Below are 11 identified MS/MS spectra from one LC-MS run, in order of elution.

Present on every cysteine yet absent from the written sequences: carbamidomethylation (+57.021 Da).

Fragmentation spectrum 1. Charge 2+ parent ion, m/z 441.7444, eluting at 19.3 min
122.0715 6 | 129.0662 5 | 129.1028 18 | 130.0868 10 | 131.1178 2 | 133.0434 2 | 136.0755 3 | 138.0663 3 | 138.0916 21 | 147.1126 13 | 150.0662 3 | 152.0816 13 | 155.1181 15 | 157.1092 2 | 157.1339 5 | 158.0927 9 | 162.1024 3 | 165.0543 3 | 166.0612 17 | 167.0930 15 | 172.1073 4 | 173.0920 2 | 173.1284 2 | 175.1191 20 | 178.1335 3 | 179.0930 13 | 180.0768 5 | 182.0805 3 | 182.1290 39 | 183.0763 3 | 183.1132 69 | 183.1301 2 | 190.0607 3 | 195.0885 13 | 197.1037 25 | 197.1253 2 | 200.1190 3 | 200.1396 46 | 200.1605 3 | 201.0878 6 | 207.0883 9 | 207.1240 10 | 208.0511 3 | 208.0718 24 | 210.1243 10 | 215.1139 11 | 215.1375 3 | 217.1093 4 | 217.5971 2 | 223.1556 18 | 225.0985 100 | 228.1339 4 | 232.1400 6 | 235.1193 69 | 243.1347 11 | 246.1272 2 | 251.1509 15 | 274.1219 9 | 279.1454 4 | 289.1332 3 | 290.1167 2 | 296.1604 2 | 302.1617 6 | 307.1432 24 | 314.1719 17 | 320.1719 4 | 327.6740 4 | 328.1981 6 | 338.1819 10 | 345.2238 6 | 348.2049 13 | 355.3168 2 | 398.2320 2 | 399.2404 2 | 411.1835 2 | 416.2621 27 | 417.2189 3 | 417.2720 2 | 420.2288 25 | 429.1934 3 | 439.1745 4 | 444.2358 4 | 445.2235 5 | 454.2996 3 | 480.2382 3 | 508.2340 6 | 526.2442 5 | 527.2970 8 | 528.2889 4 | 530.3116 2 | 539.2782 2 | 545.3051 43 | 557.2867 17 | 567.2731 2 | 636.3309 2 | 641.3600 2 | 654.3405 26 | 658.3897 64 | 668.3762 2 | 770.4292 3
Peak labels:
175.12: y1 +R
232.14: y2 +G
345.22: y3 +I
416.26: y4 +A
545.31: y5 +E
658.39: y6 +I
398.23: y7++ +H
225.10: b2 +SH
338.18: b3 +I
157.11: y1-H2O
158.09: y1-NH3
215.11: y2-NH3
328.20: y3-NH3
200.12: y4-NH3++
527.30: y5-H2O
641.36: y6-NH3
207.09: b2-H2O
320.17: b3-H2O
197.10: a2
296.16: internal IEA-H2O
314.17: internal IEA
Rank 1: SHIEAIGR
Posterior probability: 0.99
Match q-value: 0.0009; Protein match: Ribonuclease E (rne, B4ETC0); Residues: 242-249

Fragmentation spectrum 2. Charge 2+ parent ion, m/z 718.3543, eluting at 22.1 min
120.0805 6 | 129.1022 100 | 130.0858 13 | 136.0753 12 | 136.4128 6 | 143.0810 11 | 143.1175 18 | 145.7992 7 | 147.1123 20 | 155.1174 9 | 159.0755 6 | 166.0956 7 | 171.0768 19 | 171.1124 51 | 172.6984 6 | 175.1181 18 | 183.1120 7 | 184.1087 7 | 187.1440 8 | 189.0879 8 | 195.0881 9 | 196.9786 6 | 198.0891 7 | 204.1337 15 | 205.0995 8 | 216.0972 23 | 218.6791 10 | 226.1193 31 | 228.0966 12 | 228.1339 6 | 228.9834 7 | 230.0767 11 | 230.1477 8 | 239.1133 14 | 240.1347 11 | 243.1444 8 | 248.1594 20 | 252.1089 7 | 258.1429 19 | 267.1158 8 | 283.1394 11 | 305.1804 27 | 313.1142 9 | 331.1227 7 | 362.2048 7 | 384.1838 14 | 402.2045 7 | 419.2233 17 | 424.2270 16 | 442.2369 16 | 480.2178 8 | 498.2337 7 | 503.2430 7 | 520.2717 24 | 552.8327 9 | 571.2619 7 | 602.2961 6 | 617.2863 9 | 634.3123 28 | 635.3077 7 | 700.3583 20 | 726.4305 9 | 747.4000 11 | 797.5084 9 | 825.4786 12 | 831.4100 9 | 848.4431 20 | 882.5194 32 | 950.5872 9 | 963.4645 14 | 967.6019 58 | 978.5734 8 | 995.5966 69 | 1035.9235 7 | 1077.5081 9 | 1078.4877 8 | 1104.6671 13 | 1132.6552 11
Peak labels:
248.16: y2 +KT
362.20: y3 +N
419.22: y4 +G
520.27: y5 +T
634.31: y6 +N
747.40: y7 +L
848.44: y8 +T
963.46: y9 +D
1077.51: y10 +N
171.11: b2 +LG
258.14: b3 +S
503.24: y5-NH3
617.29: y6-NH3
831.41: y8-NH3
240.13: b3-H2O
143.12: a2
230.15: a3
313.11: internal TND-H2O
331.12: internal TND
Rank 1: LGSTNDTLNTGNKT
Posterior probability: 0.99
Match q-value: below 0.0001; Protein match: Lipoprotein (PMI2850, B4EZ90); Residues: 96-109
Further peaks fit a co-eluting peptide: RIVQATGVGLHTGK (2+, m/z 718.92): y1 147.11, y2 204.13, y3 305.18, y4 442.24, b10 995.60, b11 1132.66

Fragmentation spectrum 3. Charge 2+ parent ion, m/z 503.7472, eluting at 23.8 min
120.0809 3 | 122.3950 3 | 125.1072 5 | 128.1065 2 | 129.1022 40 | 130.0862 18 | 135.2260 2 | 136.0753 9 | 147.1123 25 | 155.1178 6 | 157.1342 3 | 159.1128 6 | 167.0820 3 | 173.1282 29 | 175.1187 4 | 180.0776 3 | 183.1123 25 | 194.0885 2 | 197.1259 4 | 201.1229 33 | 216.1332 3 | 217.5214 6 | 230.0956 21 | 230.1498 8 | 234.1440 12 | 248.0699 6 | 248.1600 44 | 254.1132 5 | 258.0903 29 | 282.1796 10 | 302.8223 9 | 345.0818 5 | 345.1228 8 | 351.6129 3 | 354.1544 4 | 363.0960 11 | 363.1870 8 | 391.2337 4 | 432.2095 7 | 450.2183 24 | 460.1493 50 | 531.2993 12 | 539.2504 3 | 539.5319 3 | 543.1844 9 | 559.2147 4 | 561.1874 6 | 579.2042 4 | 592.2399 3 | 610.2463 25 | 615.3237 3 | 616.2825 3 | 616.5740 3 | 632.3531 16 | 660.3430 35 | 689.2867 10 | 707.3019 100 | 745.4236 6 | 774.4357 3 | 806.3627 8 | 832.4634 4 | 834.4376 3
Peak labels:
147.11: y1 +K
248.16: y2 +T
363.19: y3 +D
450.22: y4 +S
610.25: y5 +C
707.30: y6 +P
354.15: y6++
806.36: y7 +V
201.12: b2 +LS
129.10: y1-H2O
130.09: y1-NH3
230.15: y2-H2O
432.21: y4-H2O
592.24: y5-H2O
689.29: y6-H2O
183.11: b2-H2O
282.18: b3-H2O
173.13: a2
197.13: internal VP
230.10: internal PC-CO
248.07: internal CS
258.09: internal PC
345.12: internal PCS
363.10: internal CSD
460.15: internal PCSD
Rank 1: LSVPCSDTK
Posterior probability: 0.99
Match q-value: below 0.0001; Protein match: Chaperonin GroEL (groEL, B4EXE2); Residues: 134-142

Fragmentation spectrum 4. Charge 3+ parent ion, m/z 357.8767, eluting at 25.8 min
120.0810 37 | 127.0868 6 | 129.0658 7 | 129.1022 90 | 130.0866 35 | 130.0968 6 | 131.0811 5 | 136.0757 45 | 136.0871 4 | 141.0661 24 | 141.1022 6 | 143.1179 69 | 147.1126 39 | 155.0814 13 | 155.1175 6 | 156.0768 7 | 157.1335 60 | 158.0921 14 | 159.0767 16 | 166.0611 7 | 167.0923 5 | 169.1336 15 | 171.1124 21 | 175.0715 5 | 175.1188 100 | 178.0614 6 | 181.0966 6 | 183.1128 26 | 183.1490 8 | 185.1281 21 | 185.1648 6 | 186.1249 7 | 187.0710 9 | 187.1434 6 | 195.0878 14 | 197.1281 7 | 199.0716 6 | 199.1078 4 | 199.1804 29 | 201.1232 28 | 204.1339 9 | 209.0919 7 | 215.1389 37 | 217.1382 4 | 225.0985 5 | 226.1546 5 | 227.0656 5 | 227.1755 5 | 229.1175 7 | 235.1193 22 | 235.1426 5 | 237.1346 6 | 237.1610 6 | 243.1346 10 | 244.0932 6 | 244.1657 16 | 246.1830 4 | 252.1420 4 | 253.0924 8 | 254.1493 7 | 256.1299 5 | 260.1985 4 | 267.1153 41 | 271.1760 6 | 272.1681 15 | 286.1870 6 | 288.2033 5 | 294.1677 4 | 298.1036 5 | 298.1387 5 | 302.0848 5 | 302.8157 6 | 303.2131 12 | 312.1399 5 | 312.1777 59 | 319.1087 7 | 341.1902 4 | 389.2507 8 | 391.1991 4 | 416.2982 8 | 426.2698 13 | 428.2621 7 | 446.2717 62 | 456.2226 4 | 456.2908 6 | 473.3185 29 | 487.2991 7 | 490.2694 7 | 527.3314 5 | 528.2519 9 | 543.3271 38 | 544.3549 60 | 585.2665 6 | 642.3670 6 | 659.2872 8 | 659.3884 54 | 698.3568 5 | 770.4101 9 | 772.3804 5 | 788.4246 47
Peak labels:
175.12: y1 +R
303.21: y2 +K
473.32: y4 +VA
237.16: y4++
659.39: y6 +GE
229.12: b2 +DI
158.09: y1-NH3
286.19: y2-NH3
456.29: y4-NH3
201.12: a2
Rank 1: DIALGEVAKR
Posterior probability: 0.99
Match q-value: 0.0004; Protein match: IncF plasmid conjugative transfer pilus assembly protein TraF (traF, A0A1L5JQ59); Residues: 156-165

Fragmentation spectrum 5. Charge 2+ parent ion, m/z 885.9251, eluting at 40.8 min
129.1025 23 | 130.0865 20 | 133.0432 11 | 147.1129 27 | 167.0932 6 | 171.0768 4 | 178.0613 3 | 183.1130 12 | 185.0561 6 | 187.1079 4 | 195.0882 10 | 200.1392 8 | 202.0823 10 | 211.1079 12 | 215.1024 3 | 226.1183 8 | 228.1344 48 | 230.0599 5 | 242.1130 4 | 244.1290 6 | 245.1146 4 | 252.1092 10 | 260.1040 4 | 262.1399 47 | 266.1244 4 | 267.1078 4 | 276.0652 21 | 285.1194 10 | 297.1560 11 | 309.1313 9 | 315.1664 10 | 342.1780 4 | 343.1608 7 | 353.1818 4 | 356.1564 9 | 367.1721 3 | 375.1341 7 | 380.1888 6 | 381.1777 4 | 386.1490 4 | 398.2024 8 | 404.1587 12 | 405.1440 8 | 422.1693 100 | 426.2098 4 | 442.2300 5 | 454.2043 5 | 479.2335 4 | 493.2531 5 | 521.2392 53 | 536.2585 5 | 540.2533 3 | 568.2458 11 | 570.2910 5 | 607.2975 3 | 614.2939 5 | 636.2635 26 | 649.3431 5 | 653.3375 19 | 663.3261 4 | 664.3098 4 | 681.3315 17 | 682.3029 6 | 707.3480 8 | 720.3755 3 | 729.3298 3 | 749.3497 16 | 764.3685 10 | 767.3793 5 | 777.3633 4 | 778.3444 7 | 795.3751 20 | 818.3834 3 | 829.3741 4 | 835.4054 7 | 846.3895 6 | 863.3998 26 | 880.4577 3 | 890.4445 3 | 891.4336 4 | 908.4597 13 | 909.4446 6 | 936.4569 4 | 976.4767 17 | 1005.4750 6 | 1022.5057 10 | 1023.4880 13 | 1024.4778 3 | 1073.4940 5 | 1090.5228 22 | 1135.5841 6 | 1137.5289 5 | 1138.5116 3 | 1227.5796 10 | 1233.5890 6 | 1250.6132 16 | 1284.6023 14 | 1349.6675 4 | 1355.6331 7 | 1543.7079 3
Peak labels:
147.11: y1 +K
262.14: y2 +D
422.17: y3 +C
521.24: y4 +V
636.26: y5 +D
749.35: y6 +L
863.40: y7 +N
976.48: y8 +L
1090.52: y9 +N
1227.58: y10 +H
614.29: y10++
1284.60: y11 +G
1355.63: y12 +A
1543.71: y14 +ST
228.13: b2 +IN
315.17: b3 +S
681.33: b7
795.38: b8 +N
908.46: b9 +L
1022.51: b10 +N
1135.58: b11 +L
1250.61: b12 +D
129.10: y1-H2O
130.09: y1-NH3
244.13: y2-H2O
245.11: y2-NH3
404.16: y3-H2O
405.14: y3-NH3
1073.49: y9-NH3
211.11: b2-NH3
297.16: b3-H2O
398.20: b4-H2O
663.33: b7-H2O
664.31: b7-NH3
777.36: b8-H2O
778.34: b8-NH3
890.44: b9-H2O
891.43: b9-NH3
1005.48: b10-NH3
1233.59: b12-NH3
200.14: a2
653.34: a7
767.38: a8
880.46: a9
167.09: internal GH-CO
187.11: internal DV-CO
195.09: internal GH
202.08: internal NS
215.10: internal DV
252.11: internal HN
260.10: internal VC
266.12: internal AGH
276.07: internal CD
309.13: internal GHN
342.18: internal NLN
343.16: internal NLD
367.17: internal TAGH
375.13: internal DVC
442.23: internal NLDV
479.23: internal HNLN
133.04: C(cam) immonium
Rank 1: INSTAGHNLNLDVCDK
Posterior probability: 0.99
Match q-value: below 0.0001; Protein match: Large ribosomal subunit protein bL31 (rpmE, B4F176); Residues: 24-39

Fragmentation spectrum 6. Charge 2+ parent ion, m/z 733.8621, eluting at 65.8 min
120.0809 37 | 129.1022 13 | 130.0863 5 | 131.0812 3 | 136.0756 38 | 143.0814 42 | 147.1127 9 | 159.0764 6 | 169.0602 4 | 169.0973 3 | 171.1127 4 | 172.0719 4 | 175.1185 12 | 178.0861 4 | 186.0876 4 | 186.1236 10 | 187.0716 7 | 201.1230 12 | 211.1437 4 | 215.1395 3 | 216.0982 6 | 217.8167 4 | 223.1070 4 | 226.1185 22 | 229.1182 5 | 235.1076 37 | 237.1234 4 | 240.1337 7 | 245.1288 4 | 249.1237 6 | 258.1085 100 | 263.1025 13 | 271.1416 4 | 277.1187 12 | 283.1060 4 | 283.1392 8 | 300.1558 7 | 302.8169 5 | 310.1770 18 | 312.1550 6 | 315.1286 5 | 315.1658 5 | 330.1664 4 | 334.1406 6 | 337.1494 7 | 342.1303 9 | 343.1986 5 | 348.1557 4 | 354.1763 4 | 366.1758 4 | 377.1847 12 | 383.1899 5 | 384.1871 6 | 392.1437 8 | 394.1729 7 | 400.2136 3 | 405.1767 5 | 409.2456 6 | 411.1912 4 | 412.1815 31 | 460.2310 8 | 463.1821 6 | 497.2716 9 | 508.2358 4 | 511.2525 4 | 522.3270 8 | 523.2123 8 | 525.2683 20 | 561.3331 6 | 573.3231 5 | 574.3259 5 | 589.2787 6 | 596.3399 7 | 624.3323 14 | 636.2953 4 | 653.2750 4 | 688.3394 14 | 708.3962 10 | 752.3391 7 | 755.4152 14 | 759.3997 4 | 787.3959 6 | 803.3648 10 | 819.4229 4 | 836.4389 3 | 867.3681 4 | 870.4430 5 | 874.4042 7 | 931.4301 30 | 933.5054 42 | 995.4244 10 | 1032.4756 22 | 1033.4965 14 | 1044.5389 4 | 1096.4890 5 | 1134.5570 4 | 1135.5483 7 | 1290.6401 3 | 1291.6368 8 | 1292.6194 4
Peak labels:
147.11: y1 +K
310.18: y2 +Y
409.25: y3 +V
522.33: y4 +I
708.40: y6 +GE
836.44: y7 +Q
933.51: y8 +P
143.08: b2 +AA
258.11: b3 +D
405.18: b4 +F
129.10: y1-H2O
130.09: y1-NH3
819.42: y7-NH3
1044.54: y9-H2O
377.18: a4
283.14: internal PQG
300.16: internal GEI
315.13: internal QGE
334.14: internal ADF
392.14: internal DFE
412.18: internal EPQG
463.18: internal ADFE
525.27: internal PQGEI
624.33: internal PQGEIV
120.08: F immonium
136.08: Y immonium
Rank 1: AADFEPQGEIVYK
Posterior probability: 0.99
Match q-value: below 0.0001; Protein match: Protein UshA [includes: UDP-sugar hydrolase and 5'-nucleotidase] (ushA, B4F1P5); Residues: 541-553
Further peaks fit a co-eluting peptide: AADLTGADVEAM[Oxidation]MR (2+, m/z 733.83): y1 175.12, y5 653.28, y6 752.34, y7 867.37, y9 995.42

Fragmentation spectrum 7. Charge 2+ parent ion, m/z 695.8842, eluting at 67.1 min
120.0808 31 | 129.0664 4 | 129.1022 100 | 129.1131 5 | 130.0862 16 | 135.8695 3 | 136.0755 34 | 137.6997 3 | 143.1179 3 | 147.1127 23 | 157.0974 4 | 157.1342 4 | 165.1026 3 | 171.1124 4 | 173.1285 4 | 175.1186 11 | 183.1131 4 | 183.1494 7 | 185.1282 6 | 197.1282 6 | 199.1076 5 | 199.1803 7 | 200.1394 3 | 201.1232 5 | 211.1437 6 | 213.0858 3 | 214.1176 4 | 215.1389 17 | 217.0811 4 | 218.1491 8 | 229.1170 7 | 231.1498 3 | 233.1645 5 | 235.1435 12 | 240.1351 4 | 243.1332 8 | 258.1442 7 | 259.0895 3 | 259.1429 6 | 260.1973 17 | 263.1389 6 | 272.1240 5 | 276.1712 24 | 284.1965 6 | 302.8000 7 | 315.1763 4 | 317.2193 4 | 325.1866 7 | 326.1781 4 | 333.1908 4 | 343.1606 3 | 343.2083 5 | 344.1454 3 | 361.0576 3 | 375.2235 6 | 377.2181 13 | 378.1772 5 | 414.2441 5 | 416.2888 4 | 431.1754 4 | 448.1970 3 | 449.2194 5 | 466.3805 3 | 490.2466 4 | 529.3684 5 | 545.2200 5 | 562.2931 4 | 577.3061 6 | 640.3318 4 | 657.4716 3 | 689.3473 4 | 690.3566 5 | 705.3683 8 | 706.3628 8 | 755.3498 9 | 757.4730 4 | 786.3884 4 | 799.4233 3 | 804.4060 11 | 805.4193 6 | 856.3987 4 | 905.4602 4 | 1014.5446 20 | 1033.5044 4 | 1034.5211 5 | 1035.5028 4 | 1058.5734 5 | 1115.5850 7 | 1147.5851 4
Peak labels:
147.11: y1 +K
260.20: y2 +I
375.22: y3 +D
490.25: y4 +D
690.36: y6 +SL
804.41: y7 +N
1014.54: y9 +PI
1115.59: y10 +T
276.17: b2 +FK
377.22: b3 +T
129.10: y1-H2O
130.09: y1-NH3
786.39: y7-H2O
259.14: b2-NH3
325.19: internal PIN
344.15: internal LDD
431.18: internal SLDD
640.33: internal PINSLD
120.08: F immonium
Rank 1: FKTPINSLDDIK
Posterior probability: 0.99
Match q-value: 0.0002; Protein match: Uroporphyrinogen decarboxylase (hemE, B4EYT8); Residues: 99-110

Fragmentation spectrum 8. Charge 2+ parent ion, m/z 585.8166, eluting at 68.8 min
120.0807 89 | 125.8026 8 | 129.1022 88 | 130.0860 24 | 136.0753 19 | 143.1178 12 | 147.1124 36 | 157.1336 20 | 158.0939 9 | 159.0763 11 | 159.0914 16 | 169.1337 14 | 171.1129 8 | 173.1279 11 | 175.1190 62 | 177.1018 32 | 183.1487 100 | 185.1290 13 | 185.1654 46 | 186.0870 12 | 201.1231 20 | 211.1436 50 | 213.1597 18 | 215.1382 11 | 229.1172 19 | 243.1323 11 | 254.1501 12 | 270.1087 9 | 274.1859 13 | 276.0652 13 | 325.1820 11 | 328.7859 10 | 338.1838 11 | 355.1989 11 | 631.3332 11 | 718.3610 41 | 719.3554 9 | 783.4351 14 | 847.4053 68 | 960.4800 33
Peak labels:
175.12: y1 +R
631.33: y5
718.36: y6 +S
847.41: y7 +E
960.48: y8 +I
211.14: b2 +LP
158.09: y1-NH3
183.15: a2
159.09: W immonium
Rank 1: LPIESAWAQR
Posterior probability: 0.99
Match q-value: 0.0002; Protein match: Acyl-CoA thioesterase (tesA, B4F1N5); Residues: 43-52

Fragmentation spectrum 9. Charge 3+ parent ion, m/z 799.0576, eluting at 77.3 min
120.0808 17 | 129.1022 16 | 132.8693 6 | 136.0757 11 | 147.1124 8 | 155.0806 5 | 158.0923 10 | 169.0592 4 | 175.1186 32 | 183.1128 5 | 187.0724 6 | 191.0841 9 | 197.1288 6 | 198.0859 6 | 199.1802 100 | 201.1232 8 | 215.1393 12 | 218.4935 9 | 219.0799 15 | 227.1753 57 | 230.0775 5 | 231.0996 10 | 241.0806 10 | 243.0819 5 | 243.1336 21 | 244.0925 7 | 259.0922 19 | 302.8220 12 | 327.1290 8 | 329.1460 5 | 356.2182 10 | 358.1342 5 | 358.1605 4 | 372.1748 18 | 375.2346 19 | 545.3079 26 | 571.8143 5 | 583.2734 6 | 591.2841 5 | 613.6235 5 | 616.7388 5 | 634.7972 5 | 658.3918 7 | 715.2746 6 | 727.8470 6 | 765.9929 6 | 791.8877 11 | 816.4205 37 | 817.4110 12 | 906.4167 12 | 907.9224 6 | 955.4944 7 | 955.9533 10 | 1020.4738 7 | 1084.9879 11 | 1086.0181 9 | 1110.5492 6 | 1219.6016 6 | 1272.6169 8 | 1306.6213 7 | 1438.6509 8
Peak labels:
175.12: y1 +R
375.23: y3 +LS
816.42: y7
791.89: y13++
906.42: y15++ +ND
955.95: y16++ +V
1020.47: y17++ +E
1084.99: y18++ +E
227.18: b2 +IL
356.22: b3 +E
158.09: y1-NH3
955.49: y8-NH3
1219.60: y10-NH3
199.18: a2
183.11: internal LS-H2O
191.08: internal MS-CO
201.12: internal LS
215.14: internal LE-CO
219.08: internal MS
230.08: internal ND
241.08: internal EE-H2O
243.13: internal LE
244.09: internal DQ
259.09: internal EE
329.15: internal VND
358.13: internal NDQ
358.16: internal EEV
372.17: internal LEE
136.08: Y immonium
Rank 1: ILEEVNDQMSTYRPQSELSR
Posterior probability: 0.90
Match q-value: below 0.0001; Protein match: FAD:protein FMN transferase (apbE, B4EUU0); Residues: 61-80

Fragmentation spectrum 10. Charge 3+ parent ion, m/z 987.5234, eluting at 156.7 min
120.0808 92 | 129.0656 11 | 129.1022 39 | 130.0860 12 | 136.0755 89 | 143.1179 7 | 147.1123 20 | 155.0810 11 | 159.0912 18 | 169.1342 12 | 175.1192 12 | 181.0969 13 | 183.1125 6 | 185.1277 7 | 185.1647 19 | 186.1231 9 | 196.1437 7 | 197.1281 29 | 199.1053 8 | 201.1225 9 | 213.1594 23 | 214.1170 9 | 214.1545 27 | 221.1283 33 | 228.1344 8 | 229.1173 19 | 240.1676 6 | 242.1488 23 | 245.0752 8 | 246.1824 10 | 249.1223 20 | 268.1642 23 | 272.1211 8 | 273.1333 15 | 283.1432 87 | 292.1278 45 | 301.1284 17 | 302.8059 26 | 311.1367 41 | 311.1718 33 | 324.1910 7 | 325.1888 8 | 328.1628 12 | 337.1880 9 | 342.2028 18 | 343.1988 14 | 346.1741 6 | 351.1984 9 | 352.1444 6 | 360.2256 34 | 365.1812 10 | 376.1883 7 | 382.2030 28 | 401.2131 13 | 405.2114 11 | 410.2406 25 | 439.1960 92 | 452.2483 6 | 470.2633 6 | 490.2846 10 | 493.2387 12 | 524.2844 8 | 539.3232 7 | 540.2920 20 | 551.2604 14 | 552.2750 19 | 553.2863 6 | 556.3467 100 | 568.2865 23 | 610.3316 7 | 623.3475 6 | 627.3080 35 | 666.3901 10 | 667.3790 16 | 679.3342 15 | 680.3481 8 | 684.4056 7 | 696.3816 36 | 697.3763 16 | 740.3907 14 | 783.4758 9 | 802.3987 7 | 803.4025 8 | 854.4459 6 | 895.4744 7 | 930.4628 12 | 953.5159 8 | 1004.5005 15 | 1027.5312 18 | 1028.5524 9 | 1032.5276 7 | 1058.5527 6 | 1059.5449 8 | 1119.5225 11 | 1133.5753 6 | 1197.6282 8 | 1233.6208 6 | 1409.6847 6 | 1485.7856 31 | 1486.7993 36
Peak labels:
147.11: y1 +K
246.18: y2 +V
360.23: y3 +N
556.35: y5 +PV
684.41: y6 +Q
783.48: y7 +V
1027.53: y9 +DE
1485.79: y13
311.14: b2 +FY
439.20: b3 +Q
552.28: b4 +I
129.10: y1-H2O
130.09: y1-NH3
343.20: y3-NH3
539.32: y5-NH3
667.38: y6-NH3
895.47: y8-NH3
283.14: a2
524.28: a4
268.16: internal PGL
311.17: internal PVN
324.19: internal IVE-H2O
325.19: internal VQP
328.16: internal PTF-H2O
342.20: internal IVE
346.17: internal PTF
376.19: internal FID
405.21: internal YQI
410.24: internal PVNV
568.29: internal PGLNW
696.38: internal PGLNWK
120.08: F immonium
136.08: Y immonium
159.09: W immonium
1486.80: y13 iso1
Rank 1: FYQIVEPGLNWKPTFIDEVQPVNVK
Posterior probability: 0.90
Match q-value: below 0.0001; Protein match: Protein HflK (hflK, B4F268); Residues: 116-140
Further peaks fit a co-eluting peptide: TFTSQEFTHYLEELTK (2+, m/z 987.48): b2 249.12, y4 490.28, y8 1032.53, y9 1133.58, y11 1409.68

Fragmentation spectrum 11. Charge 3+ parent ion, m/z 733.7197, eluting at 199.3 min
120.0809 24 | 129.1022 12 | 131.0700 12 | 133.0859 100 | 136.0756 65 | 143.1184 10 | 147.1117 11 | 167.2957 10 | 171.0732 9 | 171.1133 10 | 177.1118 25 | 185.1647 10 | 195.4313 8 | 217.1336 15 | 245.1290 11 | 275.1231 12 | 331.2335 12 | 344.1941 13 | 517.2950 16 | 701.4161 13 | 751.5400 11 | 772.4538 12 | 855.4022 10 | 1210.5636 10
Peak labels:
147.11: y1 +K
331.23: y3 +LA
517.30: y5 +GE
701.42: y7 +AL
772.45: y8 +A
275.12: b2 +HH
129.10: y1-H2O
120.08: F immonium
136.08: Y immonium
Rank 1: HHFEVDTSYVIVAALGELAK
Posterior probability: 0.90
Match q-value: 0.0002; Protein match: Pyruvate dehydrogenase E1 component (aceE, B4F0Y8); Residues: 841-860

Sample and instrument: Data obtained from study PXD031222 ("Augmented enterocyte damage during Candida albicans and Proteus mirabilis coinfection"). Species listed for the study: Candida albicans and Proteus mirabilis HI4320. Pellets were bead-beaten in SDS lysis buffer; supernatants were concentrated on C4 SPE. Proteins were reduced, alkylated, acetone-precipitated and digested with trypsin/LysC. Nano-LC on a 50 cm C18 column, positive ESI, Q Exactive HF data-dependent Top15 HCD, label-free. Sample details: strain: HI4320; medium: KBM cell culture medium; treatment: none (unconditioned medium); time: 5 h. Digestion was done with trypsin. MS used: Q Exactive HF.